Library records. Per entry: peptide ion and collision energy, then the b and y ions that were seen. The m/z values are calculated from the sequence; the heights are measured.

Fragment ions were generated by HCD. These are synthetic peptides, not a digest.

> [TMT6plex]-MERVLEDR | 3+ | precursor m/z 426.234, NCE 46
175.12 999 [y1]
290.15 380 [y2]
323.68 250 [b3++]
361.21 300 [b1]
373.22 20 [b4++]
394.22 10 [y6++]
419.19 140 [y3]
429.76 10 [b5++]
490.25 240 [b2]
494.28 10 [b6++]
532.27 210 [y4]
551.79 10 [b7++]
631.34 130 [y5]

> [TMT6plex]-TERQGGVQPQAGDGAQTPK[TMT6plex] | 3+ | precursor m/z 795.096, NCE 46
237.17 40 [y2++]
308.68 40 [b3++]
331.22 80 [b1]
376.28 360 [y1]
429.74 120 [b6++]
460.26 110 [b2]
473.33 999 [y2]
479.27 90 [b7++]
543.30 270 [b8++]
574.38 130 [y3]
591.83 80 [b9++]
616.36 70 [b3]
655.85 90 [b10++]
691.37 20 [b11++]
702.43 30 [y4]
719.88 10 [b12++]
777.40 40 [b13++]
801.44 20 [b5]
805.91 20 [b14++]
830.49 60 [y6]
841.43 230 [b15++]
858.46 60 [b6]
957.53 90 [b7]
1002.54 20 [y8]
1085.59 70 [b8]
1310.70 10 [b10]

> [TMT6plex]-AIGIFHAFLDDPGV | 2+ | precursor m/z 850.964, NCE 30
175.11 10 [y2]
272.16 370 [y3]
301.21 30 [b1]
387.19 70 [y4]
414.29 30 [b2]
470.28 609 [b7++]
471.31 40 [b3]
543.82 380 [b8++]
584.40 110 [b4]
600.36 140 [b9++]
615.30 20 [y6]
657.87 290 [b10++]
715.39 999 [b11++]
731.47 240 [b5]
762.37 30 [y7]
763.91 60 [b12++]
792.42 80 [b13++]
868.52 130 [b6]
939.56 90 [b7]
970.46 10 [y9]
1086.63 50 [b8]
1199.71 20 [b9]
1314.74 40 [b10]
1429.77 100 [b11]

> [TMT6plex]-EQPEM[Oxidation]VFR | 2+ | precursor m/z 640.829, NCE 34
175.12 739 [y1]
322.19 120 [y2]
359.21 609 [b1]
421.26 90 [y3]
487.27 999 [b2]
568.29 90 [y4]
584.32 40 [b3]
713.37 669 [b4]
794.39 160 [y6]
860.40 270 [b5]
922.45 90 [y7]
959.47 220 [b6]
1106.54 80 [b7]